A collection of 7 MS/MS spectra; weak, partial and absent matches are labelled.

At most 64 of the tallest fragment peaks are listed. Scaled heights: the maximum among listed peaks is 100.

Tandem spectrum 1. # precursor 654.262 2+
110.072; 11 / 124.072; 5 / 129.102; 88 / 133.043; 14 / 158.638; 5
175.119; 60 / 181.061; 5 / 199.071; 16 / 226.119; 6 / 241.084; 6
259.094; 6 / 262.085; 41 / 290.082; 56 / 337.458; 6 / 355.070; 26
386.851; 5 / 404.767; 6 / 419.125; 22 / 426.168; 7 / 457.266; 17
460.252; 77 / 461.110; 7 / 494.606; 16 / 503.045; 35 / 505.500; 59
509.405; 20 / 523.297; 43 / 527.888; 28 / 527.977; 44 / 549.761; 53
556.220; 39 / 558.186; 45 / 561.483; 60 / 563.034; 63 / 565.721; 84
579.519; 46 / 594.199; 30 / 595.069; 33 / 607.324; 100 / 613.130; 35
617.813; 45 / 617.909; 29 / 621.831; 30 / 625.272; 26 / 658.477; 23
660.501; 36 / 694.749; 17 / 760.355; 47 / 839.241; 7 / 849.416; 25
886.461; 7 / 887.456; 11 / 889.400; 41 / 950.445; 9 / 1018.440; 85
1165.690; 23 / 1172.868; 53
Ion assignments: y1 (175.119); y10 (1018.440); b2 (290.082); a1 (133.043); a2 (262.085)
Call: C[+57.0215]ELGGEDADEGR (60%)
Observed mass: 1306.509 Da

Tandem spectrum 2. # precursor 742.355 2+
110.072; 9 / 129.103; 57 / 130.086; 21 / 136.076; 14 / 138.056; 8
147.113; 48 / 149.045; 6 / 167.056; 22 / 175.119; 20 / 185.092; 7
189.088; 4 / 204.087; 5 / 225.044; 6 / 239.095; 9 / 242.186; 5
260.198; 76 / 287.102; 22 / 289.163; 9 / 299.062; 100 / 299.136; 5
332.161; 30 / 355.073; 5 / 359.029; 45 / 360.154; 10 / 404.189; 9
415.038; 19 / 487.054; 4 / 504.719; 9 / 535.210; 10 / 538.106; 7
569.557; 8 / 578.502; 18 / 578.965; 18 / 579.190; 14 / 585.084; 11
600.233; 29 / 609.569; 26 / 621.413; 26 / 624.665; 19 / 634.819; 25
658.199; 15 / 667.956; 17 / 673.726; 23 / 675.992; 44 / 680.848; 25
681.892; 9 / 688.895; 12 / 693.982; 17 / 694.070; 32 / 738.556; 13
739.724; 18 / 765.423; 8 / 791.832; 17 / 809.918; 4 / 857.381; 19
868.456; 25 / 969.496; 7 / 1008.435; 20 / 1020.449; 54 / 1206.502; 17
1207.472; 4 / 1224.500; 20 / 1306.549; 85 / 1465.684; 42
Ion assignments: y1 (147.113); y2 (260.198); y8 (868.456); y9 (969.496); b12 (1224.500); y1-H2O (129.103); y1-NH3 (130.086); y2-H2O (242.186); b12-H2O (1206.502); b12-NH3 (1207.472); a2 (189.088); imm H (110.072)
Call: ESPSNTHEGAVDIK (90%)
PTMs: none; Monoisotopic mass: 1482.6951 Da; Matched intensity: 22%; Bonds covered: 4 of 13; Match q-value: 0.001; Protein: PH domain-containing protein (Tb03.48O8.360, Q582W2); Observed mass: 1482.695 Da

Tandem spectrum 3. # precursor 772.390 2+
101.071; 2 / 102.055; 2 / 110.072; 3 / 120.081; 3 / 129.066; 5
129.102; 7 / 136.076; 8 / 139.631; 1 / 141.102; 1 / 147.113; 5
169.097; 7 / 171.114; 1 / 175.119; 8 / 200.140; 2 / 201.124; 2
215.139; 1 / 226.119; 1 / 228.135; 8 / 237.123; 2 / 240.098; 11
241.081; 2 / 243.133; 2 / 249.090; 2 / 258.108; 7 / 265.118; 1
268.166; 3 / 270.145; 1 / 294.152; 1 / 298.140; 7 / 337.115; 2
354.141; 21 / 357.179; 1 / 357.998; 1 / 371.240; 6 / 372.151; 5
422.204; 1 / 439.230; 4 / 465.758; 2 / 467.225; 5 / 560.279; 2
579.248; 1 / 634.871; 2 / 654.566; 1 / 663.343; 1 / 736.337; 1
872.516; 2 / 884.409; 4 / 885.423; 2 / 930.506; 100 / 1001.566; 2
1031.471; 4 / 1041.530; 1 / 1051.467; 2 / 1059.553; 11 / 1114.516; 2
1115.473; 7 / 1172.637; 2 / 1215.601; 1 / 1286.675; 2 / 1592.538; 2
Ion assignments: y1 (175.119); y3 (371.240); y5 (663.343); y8 (930.506); y8++ (465.758); y9 (1059.553); y10 (1172.637); y11 (1286.675); b2 (258.108); b3 (372.151); y9-H2O (1041.530); b2-H2O (240.098); b2-NH3 (241.081); b3-H2O (354.141); b4-H2O (467.225); a1 (102.055); int GL (171.114); int NL-CO (200.140); int LE-CO (215.139); int NL (228.135); int LE (243.133); int PGL (268.166); int NLE (357.179); imm Q (101.071); imm Y (136.076)
Call: EQNLEPGLYEPVR (99%)
PTMs: none; Monoisotopic mass: 1542.7678 Da; Matched intensity: 70%; Bonds covered: 7 of 12; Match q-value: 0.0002; Protein: Dynein heavy chain, putative (Tb08.28L1.260, Q57YY8); Observed mass: 1542.765 Da

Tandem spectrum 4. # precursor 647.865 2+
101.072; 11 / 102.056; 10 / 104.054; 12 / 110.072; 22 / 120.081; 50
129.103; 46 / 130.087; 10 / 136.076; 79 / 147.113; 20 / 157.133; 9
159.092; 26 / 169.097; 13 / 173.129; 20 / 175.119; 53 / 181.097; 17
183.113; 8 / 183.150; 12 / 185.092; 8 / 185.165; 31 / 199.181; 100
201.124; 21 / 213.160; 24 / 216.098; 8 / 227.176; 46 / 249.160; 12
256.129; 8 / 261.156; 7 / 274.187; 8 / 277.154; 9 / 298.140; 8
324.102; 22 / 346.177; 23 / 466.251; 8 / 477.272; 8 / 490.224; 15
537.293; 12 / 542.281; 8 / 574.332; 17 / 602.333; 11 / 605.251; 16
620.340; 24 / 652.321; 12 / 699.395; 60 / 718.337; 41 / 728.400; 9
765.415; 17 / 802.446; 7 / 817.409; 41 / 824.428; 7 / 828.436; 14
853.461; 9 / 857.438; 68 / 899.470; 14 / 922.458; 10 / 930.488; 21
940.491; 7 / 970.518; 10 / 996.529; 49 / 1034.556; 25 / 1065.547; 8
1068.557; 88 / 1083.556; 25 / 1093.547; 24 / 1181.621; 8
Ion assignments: y1 (147.113); y7 (853.461); y8 (940.491); y10 (1068.557); y11 (1181.621); b2 (227.176); b9 (922.458); y1-H2O (129.103); y1-NH3 (130.087); a2 (199.181); int AGS (216.098); imm E (102.056); imm Y (136.076)
Call: ILAGSSTYELLK (99%)
PTMs: none; Monoisotopic mass: 1293.7180 Da; Matched intensity: 30%; Bonds covered: 6 of 11; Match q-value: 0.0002; Protein: PGAP1-like protein (Tb09.211.1830, Q38DX1); Observed mass: 1293.715 Da

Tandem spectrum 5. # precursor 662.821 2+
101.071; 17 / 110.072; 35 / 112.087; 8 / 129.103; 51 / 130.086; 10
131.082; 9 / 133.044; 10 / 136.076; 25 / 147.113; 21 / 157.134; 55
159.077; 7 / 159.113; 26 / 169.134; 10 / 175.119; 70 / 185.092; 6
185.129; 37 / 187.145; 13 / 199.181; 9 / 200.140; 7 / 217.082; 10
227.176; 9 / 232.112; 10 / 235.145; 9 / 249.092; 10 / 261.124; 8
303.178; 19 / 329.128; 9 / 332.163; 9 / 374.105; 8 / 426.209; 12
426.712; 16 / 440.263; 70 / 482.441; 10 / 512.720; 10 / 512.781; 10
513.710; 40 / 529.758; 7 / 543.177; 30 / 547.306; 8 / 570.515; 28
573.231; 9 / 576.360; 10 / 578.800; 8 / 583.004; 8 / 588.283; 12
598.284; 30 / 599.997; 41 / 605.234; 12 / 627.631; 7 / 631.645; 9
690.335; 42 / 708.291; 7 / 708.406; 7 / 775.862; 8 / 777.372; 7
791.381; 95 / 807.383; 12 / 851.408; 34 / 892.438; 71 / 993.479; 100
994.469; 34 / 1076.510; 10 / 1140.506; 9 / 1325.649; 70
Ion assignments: y1 (175.119); y2 (303.178); y5 (690.335); y6 (791.381); y7 (892.438); y8 (993.479); y9 (1140.506); b2 (185.129); b3 (332.163); y9-CH4SO (1076.510); a2 (157.134); imm Q (101.071); imm R-NH3 (112.087); imm C(cam) (133.044)
Call: ALM[+15.9949]TTTC[+57.0215]NIQR (99%)
PTMs: oxidation on M3 and carbamidomethylation on C7; Monoisotopic mass: 1323.6275 Da; Matched intensity: 39%; Bonds covered: 7 of 10; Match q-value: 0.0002; Protein: Leucine-rich repeat protein (LRRP) (Tb11.01.0680, Q384D3); Observed mass: 1323.627 Da

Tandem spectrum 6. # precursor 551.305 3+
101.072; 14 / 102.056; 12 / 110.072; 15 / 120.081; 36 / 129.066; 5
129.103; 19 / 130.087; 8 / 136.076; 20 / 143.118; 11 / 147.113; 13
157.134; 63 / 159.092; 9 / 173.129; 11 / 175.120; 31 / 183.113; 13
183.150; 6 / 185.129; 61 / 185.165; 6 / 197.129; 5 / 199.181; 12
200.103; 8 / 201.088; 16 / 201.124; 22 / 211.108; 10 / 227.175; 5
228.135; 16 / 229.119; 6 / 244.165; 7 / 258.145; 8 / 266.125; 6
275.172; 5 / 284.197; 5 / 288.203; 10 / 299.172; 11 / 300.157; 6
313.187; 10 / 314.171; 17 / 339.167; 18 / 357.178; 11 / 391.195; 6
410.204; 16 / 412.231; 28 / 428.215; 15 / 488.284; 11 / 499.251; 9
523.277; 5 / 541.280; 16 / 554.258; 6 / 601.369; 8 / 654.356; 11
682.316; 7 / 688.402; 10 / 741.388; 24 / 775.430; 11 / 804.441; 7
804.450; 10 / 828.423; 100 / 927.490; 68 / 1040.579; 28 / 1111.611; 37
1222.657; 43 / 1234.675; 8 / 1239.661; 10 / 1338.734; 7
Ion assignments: y1 (147.113); y2 (275.172); y3 (412.231); y4 (541.280); y5 (654.356); y6 (741.388); y7 (828.423); y8 (927.490); y9 (1040.579); y10 (1111.611); y11 (1239.661); y12 (1338.734); b2 (185.129); b3 (314.171); y1-H2O (129.103); y1-NH3 (130.087); y2-NH3 (258.145); b12-H2O (1222.657); a2 (157.134); int SL-CO (173.129); int SL-H2O (183.113); int QA (200.103); int AE (201.088); int SL (201.124); int EV-H2O (211.108); int VQ (228.135); int EV (229.119); int HQ (266.125); int ALV (284.197); int VQA (299.172); int AEV (300.157); int QAL (313.187); int EVQ-H2O (339.167); int EVQ (357.178); int AEVQ (428.215); imm Q (101.072); imm E (102.056); imm H (110.072)
Call: LAEVQALVSSLEHQK (99%)
PTMs: none; Monoisotopic mass: 1650.8941 Da; Matched intensity: 74%; Bonds covered: 13 of 14; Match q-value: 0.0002; Protein: Uncharacterized protein (Tb08.28F14.240, Q57W86); Observed mass: 1650.893 Da

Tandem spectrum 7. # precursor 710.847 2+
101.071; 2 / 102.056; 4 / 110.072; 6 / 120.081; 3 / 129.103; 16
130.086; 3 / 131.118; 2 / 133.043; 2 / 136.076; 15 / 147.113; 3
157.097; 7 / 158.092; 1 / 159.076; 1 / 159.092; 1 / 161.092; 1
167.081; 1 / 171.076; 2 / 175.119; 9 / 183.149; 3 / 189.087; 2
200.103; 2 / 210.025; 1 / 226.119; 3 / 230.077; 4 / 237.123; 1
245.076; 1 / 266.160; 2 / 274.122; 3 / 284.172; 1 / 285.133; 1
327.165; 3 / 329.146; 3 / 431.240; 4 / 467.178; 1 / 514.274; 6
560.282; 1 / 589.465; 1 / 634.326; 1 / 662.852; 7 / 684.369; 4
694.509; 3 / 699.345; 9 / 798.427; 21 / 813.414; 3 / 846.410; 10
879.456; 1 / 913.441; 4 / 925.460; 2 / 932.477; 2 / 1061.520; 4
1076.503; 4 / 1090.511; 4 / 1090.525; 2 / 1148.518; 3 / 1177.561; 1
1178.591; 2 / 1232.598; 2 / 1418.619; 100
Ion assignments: y1 (147.113); y2 (284.172); y3 (431.240); y7 (798.427); y8 (913.441); y9 (1076.503); y10 (1177.561); b2 (157.097); y1-NH3 (130.086); y2-H2O (266.160); b3-H2O (226.119); b4-H2O (327.165); a2 (129.103); int STYD (467.178); imm H (110.072); imm F (120.081); imm Y (136.076)
Call: GVSTYDPNGVFHK (99%)
PTMs: none; Monoisotopic mass: 1419.6783 Da; Matched intensity: 31%; Bonds covered: 8 of 12; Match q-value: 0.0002; Protein: Uncharacterized protein (Tb07.26A24.90, Q57XA7); Observed mass: 1419.679 Da

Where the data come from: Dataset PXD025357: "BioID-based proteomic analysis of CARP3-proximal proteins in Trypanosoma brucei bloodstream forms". Sample organism: Trypanosoma brucei. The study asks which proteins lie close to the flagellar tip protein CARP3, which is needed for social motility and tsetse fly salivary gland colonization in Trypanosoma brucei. enzyme=trypsin. For these measurements the instrument was Q Exactive. Fragment m/z values are singly charged equivalents where a charge could be assigned, and as recorded otherwise.